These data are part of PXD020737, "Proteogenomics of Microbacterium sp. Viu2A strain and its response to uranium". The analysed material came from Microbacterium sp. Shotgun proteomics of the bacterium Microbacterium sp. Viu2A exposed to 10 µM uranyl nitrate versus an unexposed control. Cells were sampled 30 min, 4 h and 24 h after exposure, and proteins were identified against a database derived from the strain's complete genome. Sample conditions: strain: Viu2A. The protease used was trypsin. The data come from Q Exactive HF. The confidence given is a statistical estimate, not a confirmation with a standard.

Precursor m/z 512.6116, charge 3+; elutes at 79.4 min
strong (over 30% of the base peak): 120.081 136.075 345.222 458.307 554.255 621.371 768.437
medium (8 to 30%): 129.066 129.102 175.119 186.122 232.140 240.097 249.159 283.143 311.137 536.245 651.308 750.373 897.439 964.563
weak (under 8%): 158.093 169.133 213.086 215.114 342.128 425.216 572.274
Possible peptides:
1. EQGKEPVFYLIGR (99%)
PTMs: none | Elemental formula: C71H110N18O20 | Calculated monoisotopic mass: 1534.8144 Da | Bonds covered: 7 of 12 | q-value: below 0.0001 | Residues whose order the peaks leave open: E1-E5, P6-V7
Identified fragments:
120.081	imm. F
136.075	imm. Y
158.093	y1-NH3
175.119	y1
186.122	internal-GK
215.114	y2-NH3
232.140	y2
240.097	b2-H2O
283.143	internal-FY-CO
311.137	internal-FY
345.222	y3
425.216	b4-H2O
458.307	y4
554.255	b5-H2O
621.371	y5
651.308	b6-H2O
750.373	b7-H2O
768.437	y6
897.439	b8-H2O
964.563	y8